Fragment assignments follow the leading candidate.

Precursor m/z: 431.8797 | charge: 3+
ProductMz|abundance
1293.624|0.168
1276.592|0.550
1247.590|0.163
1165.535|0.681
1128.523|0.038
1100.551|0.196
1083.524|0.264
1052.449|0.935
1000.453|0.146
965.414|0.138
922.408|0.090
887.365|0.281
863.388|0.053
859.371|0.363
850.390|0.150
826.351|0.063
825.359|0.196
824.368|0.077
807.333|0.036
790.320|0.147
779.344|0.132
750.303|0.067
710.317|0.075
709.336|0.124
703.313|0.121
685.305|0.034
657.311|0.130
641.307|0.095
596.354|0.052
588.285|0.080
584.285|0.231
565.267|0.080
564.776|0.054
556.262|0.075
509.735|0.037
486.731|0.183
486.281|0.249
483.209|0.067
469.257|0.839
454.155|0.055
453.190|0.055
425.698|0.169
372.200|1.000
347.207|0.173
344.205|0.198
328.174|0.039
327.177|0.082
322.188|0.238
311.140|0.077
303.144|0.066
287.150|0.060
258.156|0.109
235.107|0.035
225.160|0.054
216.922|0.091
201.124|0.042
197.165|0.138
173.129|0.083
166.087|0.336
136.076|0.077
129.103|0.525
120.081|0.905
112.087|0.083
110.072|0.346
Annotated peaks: 166.09 -> y1+ | 303.14 -> y2+ | 588.29 -> y4+ | 703.31 -> y5+ | 850.39 -> y6+ | 425.70 -> y6++ | 965.41 -> y7+ | 483.21 -> y7++ | 1052.45 -> y8+ | 1165.54 -> y9+ | 1128.52 -> b9+ | 564.78 -> b9++ | 685.31 -> y5-H2O+ | 225.16 -> b2-NH3+ | 287.15 -> b5-H2O++ | 556.26 -> b9-NH3++ | 1100.55 -> a9+ | 1293.62 -> precursor+ | 110.07 -> imm H | 112.09 -> imm R-NH3 | 120.08 -> imm F
What it could be:
1. KLSDFDREHF [high, 99%]
PTMs: none
Elemental formula: C58H84N16O18
Calculated mass: 1292.6149 Da
Precursor mass error: +1.8 ppm
Share of listed intensity explained: 38%
Backbone bonds with an ion: 8 of 9
Protein match: 5'-3' exoribonuclease 1 (XRN1, Q8IZH2)
Protein positions: 342-351
Organism: Homo sapiens

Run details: The specimen is from Homo sapiens. Conditions of this sample: extract: MHC class I immunoprecipitated peptides. There was no protease digestion in this experiment. The measurements were made on orbitrap.